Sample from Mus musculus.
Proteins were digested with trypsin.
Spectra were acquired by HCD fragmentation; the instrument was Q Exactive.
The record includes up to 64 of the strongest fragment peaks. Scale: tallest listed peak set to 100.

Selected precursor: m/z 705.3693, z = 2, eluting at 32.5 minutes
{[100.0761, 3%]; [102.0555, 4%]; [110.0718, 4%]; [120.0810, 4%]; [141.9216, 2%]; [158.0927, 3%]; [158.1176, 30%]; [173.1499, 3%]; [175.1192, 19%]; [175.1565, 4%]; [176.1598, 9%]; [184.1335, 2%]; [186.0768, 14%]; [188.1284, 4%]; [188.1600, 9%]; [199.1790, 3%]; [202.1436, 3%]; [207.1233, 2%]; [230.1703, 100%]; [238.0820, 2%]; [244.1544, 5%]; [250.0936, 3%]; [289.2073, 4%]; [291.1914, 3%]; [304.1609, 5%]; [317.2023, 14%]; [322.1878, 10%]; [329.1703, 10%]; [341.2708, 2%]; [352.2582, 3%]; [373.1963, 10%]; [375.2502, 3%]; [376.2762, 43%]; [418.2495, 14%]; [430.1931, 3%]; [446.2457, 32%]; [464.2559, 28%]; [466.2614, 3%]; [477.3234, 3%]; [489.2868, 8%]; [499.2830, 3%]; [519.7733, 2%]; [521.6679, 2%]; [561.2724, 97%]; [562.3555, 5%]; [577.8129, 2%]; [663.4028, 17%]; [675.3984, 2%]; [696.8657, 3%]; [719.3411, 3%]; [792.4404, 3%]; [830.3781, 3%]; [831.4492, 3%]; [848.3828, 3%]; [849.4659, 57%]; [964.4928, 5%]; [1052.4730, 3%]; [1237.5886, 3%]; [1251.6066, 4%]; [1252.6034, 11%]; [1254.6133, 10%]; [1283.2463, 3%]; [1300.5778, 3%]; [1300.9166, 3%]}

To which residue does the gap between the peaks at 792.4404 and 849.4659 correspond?
The gap comes to 57.0255. The residue that fits is glycine (G), residue mass 57.0215.

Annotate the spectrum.
376.28 y1 +K(tmt); 562.36 y2 +W; 663.40 y3 +T; 792.44 y4 +E; 849.47 y5 +G; 964.49 y6 +N(deam); 317.20 b1 +(tmt)-S; 446.25 b2 +E; 561.27 b3 +N(deam); 848.38 b6 +GET; 831.45 y5-H2O; 830.38 b6-H2O; 289.21 a1; 418.25 a2; 102.06 immonium E; 230.17 intact tag

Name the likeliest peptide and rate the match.
1) (tmt)-SEN(deam)GETWK(tmt), 99%

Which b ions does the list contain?
b1, b2, b3 and b6.

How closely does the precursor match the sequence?
That is an error of 0.0 ppm, since the calculated m/z is 705.3693.

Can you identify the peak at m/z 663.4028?
m/z 663.4028 is y3: the last 3 residues (TWK), charge 1+.